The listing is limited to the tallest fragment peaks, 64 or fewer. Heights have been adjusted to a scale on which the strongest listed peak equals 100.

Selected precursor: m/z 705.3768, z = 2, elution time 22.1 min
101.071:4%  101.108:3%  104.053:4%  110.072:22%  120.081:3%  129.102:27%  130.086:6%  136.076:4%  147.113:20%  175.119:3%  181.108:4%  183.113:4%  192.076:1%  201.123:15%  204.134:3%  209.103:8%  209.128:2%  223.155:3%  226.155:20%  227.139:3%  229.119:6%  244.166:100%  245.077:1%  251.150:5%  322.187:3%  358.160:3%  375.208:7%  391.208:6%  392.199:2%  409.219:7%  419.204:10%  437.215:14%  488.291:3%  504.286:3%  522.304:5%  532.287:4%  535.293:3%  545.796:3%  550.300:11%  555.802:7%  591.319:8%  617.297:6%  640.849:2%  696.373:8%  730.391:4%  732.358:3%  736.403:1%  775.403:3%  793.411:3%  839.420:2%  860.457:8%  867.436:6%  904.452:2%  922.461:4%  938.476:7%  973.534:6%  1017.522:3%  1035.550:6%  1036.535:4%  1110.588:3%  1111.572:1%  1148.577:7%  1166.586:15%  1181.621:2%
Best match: EVAHLKDELMPK
How sure: very high
Modifications: none | Calculated mass: 1408.7384 Da | Share of listed intensity explained: 85% | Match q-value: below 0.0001 | Precursor neutral mass: 1408.739 Da | Order not shown by the fragments: none
Ions assigned:
* 101.108 = K immonium
* 104.053 = M immonium
* 110.072 = H immonium
* 129.102 = y1-H2O
* 130.086 = y1-NH3
* 147.113 = y1
* 181.108 = internal AH-CO
* 201.123 = a2
* 209.103 = internal AH
* 223.155 = internal HL-CO
* 226.155 = y2-H2O
* 227.139 = y2-NH3
* 229.119 = b2
* 244.166 = y2
* 245.077 = internal DE
* 251.150 = internal HL
* 322.187 = internal AHL
* 358.160 = internal DEL
* 375.208 = y3
* 409.219 = a4
* 419.204 = b4-H2O
* 437.215 = b4
* 488.291 = y4
* 522.304 = a5
* 532.287 = b5-H2O
* 550.300 = b5
* 555.802 = y9++
* 591.319 = y10++
* 640.849 = y11++
* 696.373 = prec-H2O++
* 732.358 = y6
* 775.403 = b7-H2O
* 793.411 = b7
* 860.457 = y7
* 904.452 = b8-H2O
* 922.461 = b8
* 973.534 = y8
* 1017.522 = b9-H2O
* 1035.550 = b9
* 1110.588 = y9
* 1148.577 = b10-H2O
* 1166.586 = b10
* 1181.621 = y10

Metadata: The proteins were cleaved with trypsin. Measurements were performed with Q Exactive as the instrument.